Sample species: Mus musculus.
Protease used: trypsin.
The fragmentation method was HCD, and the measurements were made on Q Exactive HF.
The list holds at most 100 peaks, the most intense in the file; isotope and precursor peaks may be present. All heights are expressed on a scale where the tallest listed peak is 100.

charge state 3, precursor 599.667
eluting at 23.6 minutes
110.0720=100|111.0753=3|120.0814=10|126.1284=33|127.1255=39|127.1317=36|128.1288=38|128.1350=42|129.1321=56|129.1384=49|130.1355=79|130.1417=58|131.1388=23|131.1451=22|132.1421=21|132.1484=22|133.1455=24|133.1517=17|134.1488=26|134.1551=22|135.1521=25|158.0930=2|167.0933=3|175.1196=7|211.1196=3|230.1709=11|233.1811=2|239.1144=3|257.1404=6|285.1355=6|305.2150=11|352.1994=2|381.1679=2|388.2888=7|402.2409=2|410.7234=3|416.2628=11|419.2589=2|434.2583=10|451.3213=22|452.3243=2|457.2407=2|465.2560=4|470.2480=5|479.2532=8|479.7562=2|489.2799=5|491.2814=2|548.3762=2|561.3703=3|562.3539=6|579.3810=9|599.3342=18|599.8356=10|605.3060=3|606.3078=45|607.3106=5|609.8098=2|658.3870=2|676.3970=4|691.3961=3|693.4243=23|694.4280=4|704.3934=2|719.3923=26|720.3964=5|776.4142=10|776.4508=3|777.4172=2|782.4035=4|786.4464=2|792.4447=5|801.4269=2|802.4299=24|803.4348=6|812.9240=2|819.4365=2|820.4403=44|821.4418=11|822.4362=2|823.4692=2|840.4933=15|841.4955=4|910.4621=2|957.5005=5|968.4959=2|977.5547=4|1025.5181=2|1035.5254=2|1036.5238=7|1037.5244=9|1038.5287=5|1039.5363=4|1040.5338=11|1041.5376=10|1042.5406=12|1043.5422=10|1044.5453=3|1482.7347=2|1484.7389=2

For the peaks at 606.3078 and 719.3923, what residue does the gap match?
The gap comes to 113.0845. The residue that fits is leucine or isoleucine (L/I), residue mass 113.0841.

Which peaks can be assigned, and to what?
ion	m/z
y1 +K[TMTpro]	451.3213
y2 +Q	579.3810
y3 +N	693.4243
y4 +F	840.4933
y5 +H	977.5547
y5²⁺	489.2799
b1 +[TMTpro]-E	434.2583
b2 +G	491.2814
b3 +D	606.3078
b4 +L	719.3923
b5 +T	820.4403
b6 +H	957.5005
b6²⁺	479.2532
b8²⁺ +FN	609.8098
y2-H2O	561.3703
y2-NH3	562.3539
y3-NH3	676.3970
y4-NH3	823.4692
b5-H2O	802.4299
b6-H2O²⁺	470.2480
a4	691.3961
a5	792.4447
int. TH-CO	211.1196
int. TH	239.1144
int. HF-CO	257.1404
int. HF	285.1355
int. LTH	352.1994
H immonium	110.0720
F immonium	120.0814
tag ion	305.2150
tag reporter	126.1284
tag reporter	127.1255
tag reporter	127.1317
tag reporter	128.1288
tag reporter	128.1350
tag reporter	129.1321
tag reporter	129.1384
tag reporter	130.1355
tag reporter	130.1417
tag reporter	131.1388
tag reporter	131.1451
tag reporter	132.1421
tag reporter	132.1484
tag reporter	133.1455
tag reporter	133.1517
tag reporter	134.1488
tag reporter	134.1551
tag reporter	135.1521
H immonium isotope	111.0753
y1 isotope	452.3243
b6²⁺ isotope	479.7562
b3 isotope	607.3106
y3 isotope	694.4280
b4 isotope	720.3964
b5-H2O isotope	803.4348
b5 isotope	821.4418
y4 isotope	841.4955

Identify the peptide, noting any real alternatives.
[TMTpro]-EGDLTHFNQK[TMTpro] (prob. 99%)